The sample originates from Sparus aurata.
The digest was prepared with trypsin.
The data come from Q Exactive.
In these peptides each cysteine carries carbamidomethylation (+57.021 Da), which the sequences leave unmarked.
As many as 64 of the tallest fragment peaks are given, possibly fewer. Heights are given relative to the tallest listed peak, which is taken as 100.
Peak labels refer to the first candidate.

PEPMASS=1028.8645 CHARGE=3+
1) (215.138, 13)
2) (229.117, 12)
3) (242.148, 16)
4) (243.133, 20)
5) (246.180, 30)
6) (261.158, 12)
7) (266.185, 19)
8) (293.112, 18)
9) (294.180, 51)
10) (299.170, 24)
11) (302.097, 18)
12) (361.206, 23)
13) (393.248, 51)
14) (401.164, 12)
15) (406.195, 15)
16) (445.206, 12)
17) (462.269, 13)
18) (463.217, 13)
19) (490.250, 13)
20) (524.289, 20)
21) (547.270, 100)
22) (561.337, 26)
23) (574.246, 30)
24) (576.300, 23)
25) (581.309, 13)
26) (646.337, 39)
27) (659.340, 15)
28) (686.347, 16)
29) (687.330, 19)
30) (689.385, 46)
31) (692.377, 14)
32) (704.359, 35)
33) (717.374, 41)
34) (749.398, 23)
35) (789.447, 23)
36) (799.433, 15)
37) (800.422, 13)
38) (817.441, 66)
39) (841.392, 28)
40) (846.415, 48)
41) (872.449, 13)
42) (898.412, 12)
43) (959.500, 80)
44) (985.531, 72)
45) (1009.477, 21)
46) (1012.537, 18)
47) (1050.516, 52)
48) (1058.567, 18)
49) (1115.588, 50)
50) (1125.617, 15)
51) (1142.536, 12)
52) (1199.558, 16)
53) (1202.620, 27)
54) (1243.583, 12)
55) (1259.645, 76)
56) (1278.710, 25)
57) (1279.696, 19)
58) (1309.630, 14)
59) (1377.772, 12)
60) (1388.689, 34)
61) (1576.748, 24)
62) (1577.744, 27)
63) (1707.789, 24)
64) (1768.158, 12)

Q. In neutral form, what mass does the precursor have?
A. Taking the proton mass 1.00728 off the m/z and then multiplying by 3 gives 3083.572 Da.

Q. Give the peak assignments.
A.
246.180	y2 +VK
361.206	y3 +D
490.250	y4 +E
547.270	y5 +G
646.337	y6 +V
717.374	y7 +A
846.415	y8 +E
959.500	y9 +I
1058.567	y10 +V
1115.588	y11 +G
1202.620	y12 +S
1259.645	y13 +G
1388.689	y14 +E
1576.748	y16 +GM
1707.789	y17 +M
1050.516	y21++
299.170	b3 +QGL
704.359	b6 +YEL
817.441	b7 +L
985.531	b9 +PA
1278.710	b12 +PPV
1377.772	b13 +V
445.206	b4-NH3
574.246	b5-NH3
686.347	b6-H2O
687.330	b6-NH3
799.433	b7-H2O
800.422	b7-NH3
789.447	a7
215.138	int EL-CO
243.133	int EL
293.112	int YE
294.180	int PPV
302.097	int GED
393.248	int PPVV
401.164	int VGED
406.195	int LYE
462.269	int PAPPV
463.217	int GLYE
524.289	int PPVVM
561.337	int PAPPVV
581.309	int PPVVMG
1577.744	y16 isotope

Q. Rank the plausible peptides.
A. QGLYELLPAPPVVMGMEGSGVIEAVGEDVK (90%)

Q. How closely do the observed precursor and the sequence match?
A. Calculated m/z: 1028.8592; error: +5.1 ppm.

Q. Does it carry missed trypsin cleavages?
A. The peptide contains none.